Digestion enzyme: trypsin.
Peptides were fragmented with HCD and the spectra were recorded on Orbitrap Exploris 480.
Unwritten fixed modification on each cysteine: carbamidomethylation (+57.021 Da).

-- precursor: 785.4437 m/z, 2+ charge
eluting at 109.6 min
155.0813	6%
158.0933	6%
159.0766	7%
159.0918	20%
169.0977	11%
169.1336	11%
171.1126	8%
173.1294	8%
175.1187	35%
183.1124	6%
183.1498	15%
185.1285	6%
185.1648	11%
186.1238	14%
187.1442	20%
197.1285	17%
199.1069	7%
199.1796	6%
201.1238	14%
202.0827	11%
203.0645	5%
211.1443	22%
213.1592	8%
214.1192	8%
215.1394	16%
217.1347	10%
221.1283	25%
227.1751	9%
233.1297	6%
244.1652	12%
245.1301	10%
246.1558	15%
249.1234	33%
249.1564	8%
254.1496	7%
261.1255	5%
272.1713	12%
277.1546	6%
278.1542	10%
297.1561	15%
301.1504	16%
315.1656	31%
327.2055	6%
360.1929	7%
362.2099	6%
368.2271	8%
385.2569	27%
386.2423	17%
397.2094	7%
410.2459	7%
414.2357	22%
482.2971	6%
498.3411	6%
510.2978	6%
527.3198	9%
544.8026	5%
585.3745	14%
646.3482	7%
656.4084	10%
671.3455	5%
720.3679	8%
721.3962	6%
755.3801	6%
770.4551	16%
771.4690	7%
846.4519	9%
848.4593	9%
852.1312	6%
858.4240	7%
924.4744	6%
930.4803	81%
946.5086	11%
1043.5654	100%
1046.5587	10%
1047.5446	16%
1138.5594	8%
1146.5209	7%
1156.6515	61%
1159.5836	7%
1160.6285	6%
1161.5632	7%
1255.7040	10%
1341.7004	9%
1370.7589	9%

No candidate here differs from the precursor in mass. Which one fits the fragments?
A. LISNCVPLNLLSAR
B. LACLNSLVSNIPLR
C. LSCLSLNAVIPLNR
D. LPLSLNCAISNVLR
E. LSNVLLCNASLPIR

Choose E, LSNVLLCNASLPIR. b and y ions that find a matching peak: 3 for A, 4 for B, 2 for C, 3 for D and 14 for E.

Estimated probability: 99%
Peak assignments: 175.1187 -> y1, 385.2569 -> y3, 498.3411 -> y4, 585.3745 -> y5, 656.4084 -> y6, 770.4551 -> y7, 930.4803 -> y8, 1043.5654 -> y9, 1156.6515 -> y10, 1255.7040 -> y11, 201.1238 -> b2, 315.1656 -> b3, 414.2357 -> b4, 527.3198 -> b5, 158.0933 -> y1-NH3, 368.2271 -> y3-NH3, 183.1124 -> b2-H2O, 297.1561 -> b3-H2O, 397.2094 -> b4-NH3, 510.2978 -> b5-NH3, 173.1294 -> a2, 386.2423 -> a4, 159.0766 -> internal AS, 183.1498 -> internal LP-CO, 185.1648 -> internal VL-CO, 186.1238 -> internal NV-CO, 199.1796 -> internal LL-CO, 202.0827 -> internal SN, 211.1443 -> internal LP, 213.1592 -> internal VL, 214.1192 -> internal NV, 227.1751 -> internal LL, 301.1504 -> internal SNV, 327.2055 -> internal NVL